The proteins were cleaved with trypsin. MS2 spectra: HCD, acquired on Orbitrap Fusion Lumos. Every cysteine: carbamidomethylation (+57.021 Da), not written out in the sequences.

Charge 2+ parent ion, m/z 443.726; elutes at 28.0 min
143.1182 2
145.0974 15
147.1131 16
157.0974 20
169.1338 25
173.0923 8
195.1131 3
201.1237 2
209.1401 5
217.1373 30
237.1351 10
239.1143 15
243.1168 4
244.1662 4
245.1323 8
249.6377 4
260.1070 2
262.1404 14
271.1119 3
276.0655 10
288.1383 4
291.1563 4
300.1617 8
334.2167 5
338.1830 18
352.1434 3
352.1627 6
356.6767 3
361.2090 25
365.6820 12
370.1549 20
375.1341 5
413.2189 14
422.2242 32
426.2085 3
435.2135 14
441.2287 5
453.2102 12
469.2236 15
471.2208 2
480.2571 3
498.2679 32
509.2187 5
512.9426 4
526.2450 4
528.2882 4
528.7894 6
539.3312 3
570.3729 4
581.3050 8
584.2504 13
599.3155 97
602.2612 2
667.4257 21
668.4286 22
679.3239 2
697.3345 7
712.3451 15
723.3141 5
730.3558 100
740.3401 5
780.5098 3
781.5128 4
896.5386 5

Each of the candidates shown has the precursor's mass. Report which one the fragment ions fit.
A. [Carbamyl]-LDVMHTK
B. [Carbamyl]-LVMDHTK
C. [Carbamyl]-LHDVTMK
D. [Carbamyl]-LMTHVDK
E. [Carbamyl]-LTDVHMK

D.

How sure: high, 85%
Assignments: y1+ at 147.1131, y2+ at 262.1404, y3+ at 361.2090, y4+ at 498.2679, y4++ at 249.6377, y5+ at 599.3155, y5++ at 300.1617, y6+ at 730.3558, y6++ at 365.6820, b1+ at 157.0974, b2+ at 288.1383, b4+ at 526.2450, b6+ at 740.3401, y4-H2O+ at 480.2571, y5-H2O+ at 581.3050, y5-H2O++ at 291.1563, y6-H2O+ at 712.3451, y6-H2O++ at 356.6767, parent-NH3++ at 435.2135, int. HV-CO at 209.1401, int. HV at 237.1351, int. TH at 239.1143, int. THV at 338.1830, int. MTH-H2O at 352.1434, int. HVD at 352.1627, int. MTH at 370.1549, int. THVD at 453.2102, int. MTHV at 469.2236